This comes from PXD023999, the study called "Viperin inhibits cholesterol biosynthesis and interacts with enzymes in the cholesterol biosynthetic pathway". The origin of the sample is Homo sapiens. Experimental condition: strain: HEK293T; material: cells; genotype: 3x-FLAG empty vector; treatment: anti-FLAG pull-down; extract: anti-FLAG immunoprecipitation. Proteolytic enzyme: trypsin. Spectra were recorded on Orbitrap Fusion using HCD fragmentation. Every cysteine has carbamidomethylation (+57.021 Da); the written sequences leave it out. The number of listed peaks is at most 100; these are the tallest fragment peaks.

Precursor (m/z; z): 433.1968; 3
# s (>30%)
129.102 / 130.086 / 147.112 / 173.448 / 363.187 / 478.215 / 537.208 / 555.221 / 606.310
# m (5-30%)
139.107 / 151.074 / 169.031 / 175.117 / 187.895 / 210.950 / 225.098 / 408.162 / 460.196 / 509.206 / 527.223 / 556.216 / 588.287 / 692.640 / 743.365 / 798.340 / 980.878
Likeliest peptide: HSNSEHKDSEK (prob. 99%)
Source protein: DNA topoisomerase 1 (TOP1, P11387)
Species: Homo sapiens
Measured neutral mass: 1296.569 Da
Residues the ladder does not order: H1-S2, N3-E5, S9-E10
Fragment assignments: 147.112 = y1 | 363.187 = y3 | 478.215 = y4 | 606.310 = y5 | 743.365 = y6 | 225.098 = b2 | 555.221 = b5 | 129.102 = y1-H2O | 130.086 = y1-NH3 | 408.162 = b4-H2O | 537.208 = b5-H2O | 527.223 = a5